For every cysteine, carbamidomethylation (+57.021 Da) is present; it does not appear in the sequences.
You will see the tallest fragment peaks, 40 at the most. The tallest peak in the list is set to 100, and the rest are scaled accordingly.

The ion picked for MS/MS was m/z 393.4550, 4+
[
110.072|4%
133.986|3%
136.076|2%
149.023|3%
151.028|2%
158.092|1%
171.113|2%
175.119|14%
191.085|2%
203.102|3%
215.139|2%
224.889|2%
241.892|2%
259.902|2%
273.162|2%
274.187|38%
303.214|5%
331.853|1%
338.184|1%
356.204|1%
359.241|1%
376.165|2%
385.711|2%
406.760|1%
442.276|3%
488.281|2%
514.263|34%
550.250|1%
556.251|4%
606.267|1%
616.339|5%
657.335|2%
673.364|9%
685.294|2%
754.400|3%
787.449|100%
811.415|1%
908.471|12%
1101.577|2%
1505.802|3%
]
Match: IYGDTIPGHQADKR
Estimated probability: 0.90
Modified residues: none
Molecular formula: C68H107N21O22
Error: +0.6 ppm
Intensity explained: 16%
Backbone bonds with an ion: 6 of 13
Observed mass: 1569.791 Da
Stretches of unproven order: I1-T5, H9-D12
Labelled peaks:
[
110.072|4% imm. H
133.986|3% ?
136.076|2% imm. Y
149.023|3% ?
151.028|2% ?
158.092|1% y1-NH3
171.113|2% ?
175.119|14% y1
191.085|2% ?
203.102|3% ?
215.139|2% ?
224.889|2% ?
241.892|2% ?
259.902|2% ?
273.162|2% ?
274.187|38% ?
303.214|5% y2
331.853|1% ?
338.184|1% ?
356.204|1% ?
359.241|1% ?
376.165|2% ?
385.711|2% ?
406.760|1% ?
442.276|3% ?
488.281|2% ?
514.263|34% ?
550.250|1% b5
556.251|4% ?
606.267|1% ?
616.339|5% ?
657.335|2% ?
673.364|9% ?
685.294|2% ?
754.400|3% y6
787.449|100% ?
811.415|1% y7
908.471|12% y8
1101.577|2% ?
1505.802|3% ?
]

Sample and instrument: Sample origin: Escherichia coli. Conditions of this sample: strain: chi1488 (minicell-producing); material: minicells (cell poles); extract: anti-GFP pull-down of MS2-GFP-bound RNA, on-bead tryptic digest. Proteins were digested with trypsin. Mass spectrometer: Q Exactive Plus. Fragment m/z values are singly charged equivalents where a charge could be assigned, and as recorded otherwise.